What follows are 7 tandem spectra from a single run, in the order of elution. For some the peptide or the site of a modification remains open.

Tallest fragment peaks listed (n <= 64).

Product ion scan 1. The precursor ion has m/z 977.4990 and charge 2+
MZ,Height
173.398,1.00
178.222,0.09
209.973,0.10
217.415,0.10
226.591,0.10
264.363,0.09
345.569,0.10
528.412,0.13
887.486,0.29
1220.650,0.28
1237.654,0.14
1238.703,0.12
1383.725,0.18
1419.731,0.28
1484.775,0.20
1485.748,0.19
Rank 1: GNNAITYGYLPVTDLSQK
Estimated confidence: low, 60%
Precursor neutral mass: 1952.983 Da
What each peak is:
ion	m/z
y8	887.486
y11	1220.650
y13	1484.775
y12	1383.725

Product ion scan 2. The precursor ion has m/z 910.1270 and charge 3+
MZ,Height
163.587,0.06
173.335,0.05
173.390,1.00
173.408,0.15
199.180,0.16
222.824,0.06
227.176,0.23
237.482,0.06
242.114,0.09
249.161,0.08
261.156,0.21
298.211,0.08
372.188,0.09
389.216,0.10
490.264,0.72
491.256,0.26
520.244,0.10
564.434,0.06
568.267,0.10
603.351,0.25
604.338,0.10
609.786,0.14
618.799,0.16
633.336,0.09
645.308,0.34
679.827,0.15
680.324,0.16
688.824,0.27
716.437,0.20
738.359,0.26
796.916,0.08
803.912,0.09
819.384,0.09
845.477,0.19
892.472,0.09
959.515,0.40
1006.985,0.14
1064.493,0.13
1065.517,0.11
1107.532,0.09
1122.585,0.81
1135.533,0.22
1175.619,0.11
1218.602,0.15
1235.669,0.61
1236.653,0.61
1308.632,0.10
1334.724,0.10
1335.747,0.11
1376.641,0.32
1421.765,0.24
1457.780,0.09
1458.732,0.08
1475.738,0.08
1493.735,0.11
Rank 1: LIAYNDQ(deam)SSAATASVLYNQ(deam)LITQNK
Estimated confidence: low, 50%
Lower-ranked matches: LIAYN(deam)DQSSAATASVLYNQ(deam)LITQNK (low, 45%)
Species: Ferrimicrobium acidiphilum; Precursor neutral mass: 2727.359 Da
What each peak is (top candidate):
ion	m/z
y9	1122.585
y4	490.264
y10	1235.669
y8	959.515
b14-H2O	1376.641
y5	603.351
y12	1421.765
b2	227.176
b11	1135.533
y2	261.156
y6	716.437
y7	845.477
a2	199.180
b10	1064.493
b15	1493.735
int LYNQ(deam)	520.244
y11	1334.724
y3	389.216
b7	819.384
a11	1107.532
y3-NH3	372.188
b3	298.211

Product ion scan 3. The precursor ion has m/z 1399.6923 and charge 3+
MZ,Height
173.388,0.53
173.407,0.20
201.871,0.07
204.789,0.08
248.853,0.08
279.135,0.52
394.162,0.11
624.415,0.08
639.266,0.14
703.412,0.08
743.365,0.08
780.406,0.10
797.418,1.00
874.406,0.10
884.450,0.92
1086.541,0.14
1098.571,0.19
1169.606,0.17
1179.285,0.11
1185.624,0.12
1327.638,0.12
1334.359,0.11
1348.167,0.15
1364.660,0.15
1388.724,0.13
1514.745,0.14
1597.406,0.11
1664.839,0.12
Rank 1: QLSTATTILQQDEAYC(cam)TLAVN(deam)SDLYNLATLSPPNDLNK
Estimated confidence: very low, 20%
Lower-ranked matches: QLSTATTILQQDEAYC(cam)TLAVNSDLYN(deam)LATLSPPNDLNK (very low, 15%); QLSTATTILQQDEAYC(cam)TLAVNSDLYNLATLSPPNDLNK isolated at M+1 (very low, 10%); QLSTATTILQ(deam)QDEAYC(cam)TLAVNSDLYNLATLSPPNDLNK (very low, 5%)
Precursor neutral mass: 4196.055 Da
What each peak is (top candidate):
ion	m/z
y7	797.418
y8	884.450
y10	1098.571
y11	1169.606
b11	1185.624
y14^2	780.406

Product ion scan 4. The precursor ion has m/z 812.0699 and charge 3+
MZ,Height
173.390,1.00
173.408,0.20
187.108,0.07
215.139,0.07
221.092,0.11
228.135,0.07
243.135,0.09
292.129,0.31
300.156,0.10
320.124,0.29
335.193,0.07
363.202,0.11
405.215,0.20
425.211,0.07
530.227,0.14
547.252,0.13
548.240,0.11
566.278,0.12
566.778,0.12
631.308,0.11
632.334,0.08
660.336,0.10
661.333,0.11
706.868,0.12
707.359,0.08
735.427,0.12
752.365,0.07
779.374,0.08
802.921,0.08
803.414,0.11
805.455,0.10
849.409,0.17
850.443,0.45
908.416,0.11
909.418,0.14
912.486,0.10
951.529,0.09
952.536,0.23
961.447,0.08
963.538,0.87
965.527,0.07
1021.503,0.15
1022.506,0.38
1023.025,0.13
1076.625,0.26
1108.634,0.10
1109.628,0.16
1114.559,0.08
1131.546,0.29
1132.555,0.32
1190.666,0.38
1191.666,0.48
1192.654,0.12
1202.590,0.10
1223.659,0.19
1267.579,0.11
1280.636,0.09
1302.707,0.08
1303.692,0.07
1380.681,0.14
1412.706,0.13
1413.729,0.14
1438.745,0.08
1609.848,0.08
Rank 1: no confident match
Precursor neutral mass: 2433.188 Da

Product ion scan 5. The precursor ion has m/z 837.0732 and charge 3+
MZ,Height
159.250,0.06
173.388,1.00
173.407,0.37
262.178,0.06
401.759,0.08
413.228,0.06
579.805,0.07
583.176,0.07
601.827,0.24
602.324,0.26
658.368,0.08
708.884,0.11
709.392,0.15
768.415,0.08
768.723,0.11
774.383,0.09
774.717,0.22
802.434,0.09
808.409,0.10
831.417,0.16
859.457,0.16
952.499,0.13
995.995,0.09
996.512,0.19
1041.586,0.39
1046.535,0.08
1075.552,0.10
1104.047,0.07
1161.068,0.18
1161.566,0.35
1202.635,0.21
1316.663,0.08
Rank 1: STN(deam)GGTSWDSVTLPSNLGLHAHTR
Estimated confidence: very low, 30%
Lower-ranked matches: STNGGTSWDSVTLPSN(deam)LGLHAHTR (very low, 10%)
Precursor neutral mass: 2508.198 Da
What each peak is (top candidate):
ion	m/z
y22^2 isotope	1161.566
y11^2 isotope	602.324
y11^2	601.827
y22^3 isotope	774.717
y11	1202.635
y22^2	1161.068
y16^2	859.457
y13^2 isotope	709.392
y17^2	952.499
y13^2	708.884
y18^2	995.995
y22^3	774.383
y12^2	658.368
y19^2	1046.535
y3	413.228

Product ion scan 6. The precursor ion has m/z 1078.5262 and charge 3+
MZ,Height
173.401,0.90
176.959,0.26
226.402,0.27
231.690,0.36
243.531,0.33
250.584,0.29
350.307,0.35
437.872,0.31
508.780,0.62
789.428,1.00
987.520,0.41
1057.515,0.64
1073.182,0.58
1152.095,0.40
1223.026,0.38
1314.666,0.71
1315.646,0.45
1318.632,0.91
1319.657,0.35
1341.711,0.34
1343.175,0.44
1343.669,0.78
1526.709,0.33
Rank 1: LTSSC(cam)GPEVGRPVFLWEGQQ(deam)NTPLYSGPR
Estimated confidence: very low, 25%
Lower-ranked matches: LTSSC(cam)GPEVGRPVFLWEGQ(deam)QNTPLYSGPR (very low, 20%); LTSSC(cam)GPEVGRPVFLWEGQQN(deam)TPLYSGPR (very low, 15%)
Precursor neutral mass: 3232.557 Da
What each peak is (top candidate):
ion	m/z
y7	789.428
y12	1318.632
y24^2 isotope	1343.669
y23^2	1314.666
y24^2	1343.175
y20^2	1152.095

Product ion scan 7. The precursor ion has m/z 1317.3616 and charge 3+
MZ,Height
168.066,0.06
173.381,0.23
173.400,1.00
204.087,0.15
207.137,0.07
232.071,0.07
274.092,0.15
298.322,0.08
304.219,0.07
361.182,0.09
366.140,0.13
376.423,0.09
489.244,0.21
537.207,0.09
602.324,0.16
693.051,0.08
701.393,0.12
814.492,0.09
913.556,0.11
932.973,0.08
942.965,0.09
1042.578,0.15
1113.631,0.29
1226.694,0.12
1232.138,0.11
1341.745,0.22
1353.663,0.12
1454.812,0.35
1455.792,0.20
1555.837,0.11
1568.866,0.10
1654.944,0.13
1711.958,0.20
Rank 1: VTIDDKGSIFNYDLTEALELGSLLDIAEVLVLGADAR isolated at M+1
Estimated confidence: high, 90%
Elemental formula: C176H286N42O60; Cleavages seen: 14 of 36; Species: Ferrimicrobium acidiphilum; Precursor neutral mass: 3949.063 Da (M+1 peak); Order not shown by the fragments: V1-Y12, D13-L20, S22-L23, G33-A34, D35-R37
What each peak is:
ion	m/z
y14	1454.812
y11	1113.631
y13	1341.745
y5	489.244
y17	1711.958
y6	602.324
y10	1042.578
y16	1654.944
y7	701.393
y12	1226.694
b12	1353.663
y9	913.556
y8	814.492
y3	361.182

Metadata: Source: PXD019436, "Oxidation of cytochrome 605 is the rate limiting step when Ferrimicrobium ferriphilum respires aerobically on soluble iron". Sample: Ferrimicrobium acidiphilum DSM 19497. Recorded for this sample: run type: fraction series; strain: DSM 19497; material: cells; fraction: basic reverse phase fraction 01. The digestion used trypsin. Setup: Orbitrap Fusion, HCD.